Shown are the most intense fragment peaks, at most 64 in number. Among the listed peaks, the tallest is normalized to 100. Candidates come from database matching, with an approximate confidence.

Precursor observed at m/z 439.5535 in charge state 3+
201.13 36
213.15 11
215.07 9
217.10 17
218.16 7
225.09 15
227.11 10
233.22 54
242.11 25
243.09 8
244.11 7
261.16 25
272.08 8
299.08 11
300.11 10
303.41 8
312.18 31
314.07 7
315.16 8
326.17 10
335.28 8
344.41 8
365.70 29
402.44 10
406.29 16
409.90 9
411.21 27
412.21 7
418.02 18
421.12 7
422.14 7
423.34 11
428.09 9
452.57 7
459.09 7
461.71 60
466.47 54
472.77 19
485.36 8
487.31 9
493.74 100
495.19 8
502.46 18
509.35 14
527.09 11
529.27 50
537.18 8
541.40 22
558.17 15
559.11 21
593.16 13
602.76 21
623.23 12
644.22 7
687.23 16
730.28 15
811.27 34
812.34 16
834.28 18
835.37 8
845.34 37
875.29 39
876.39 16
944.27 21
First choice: SLLQGMEM[+15.9949]VHR
Certainty: 99%
Molecular formula: C54H93N17O17S2
Intensity explained: 22%
Cleavages seen: 8 of 10
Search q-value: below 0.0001
From protein: Protein GrpE (grpE, P15874)
Organism: Bacillus subtilis
Residues the ladder does not order: S1-L2, H10-R11
Peak labels:
201.13 36 b2
213.15 11 n/a
215.07 9 n/a
217.10 17 n/a
218.16 7 n/a
225.09 15 n/a
227.11 10 n/a
233.22 54 n/a
242.11 25 n/a
243.09 8 n/a
244.11 7 n/a
261.16 25 n/a
272.08 8 n/a
299.08 11 n/a
300.11 10 n/a
303.41 8 n/a
312.18 31 y2
314.07 7 b3
315.16 8 n/a
326.17 10 n/a
335.28 8 y8+++ or y5-H2O++
344.41 8 y5++
365.70 29 n/a
402.44 10 n/a
406.29 16 n/a
409.90 9 y6++
411.21 27 y3
412.21 7 y3 isotope
418.02 18 n/a
421.12 7 n/a
422.14 7 n/a
423.34 11 n/a
428.09 9 n/a
452.57 7 n/a
459.09 7 n/a
461.71 60 n/a
466.47 54 n/a
472.77 19 n/a
485.36 8 n/a
487.31 9 n/a
493.74 100 n/a
495.19 8 n/a
502.46 18 y8++
509.35 14 n/a
527.09 11 n/a
529.27 50 n/a
537.18 8 n/a
541.40 22 n/a
558.17 15 y4
559.11 21 y9++
593.16 13 n/a
602.76 21 n/a
623.23 12 n/a
644.22 7 n/a
687.23 16 y5
730.28 15 n/a
811.27 34 n/a
812.34 16 n/a
834.28 18 n/a
835.37 8 n/a
845.34 37 n/a
875.29 39 y7
876.39 16 y7 isotope
944.27 21 n/a

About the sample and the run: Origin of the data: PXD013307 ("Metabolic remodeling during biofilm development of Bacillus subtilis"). The sample under study is from Bacillus subtilis subsp. subtilis NCIB 3610 = ATCC 6051 = DSM 10. Sample details: strain: NCIB 3610; material: pellicle biofilm cells; time: 28 h. The protease here was trypsin. Fragmentation: HCD. Fragment tolerance: 0.5 m/z.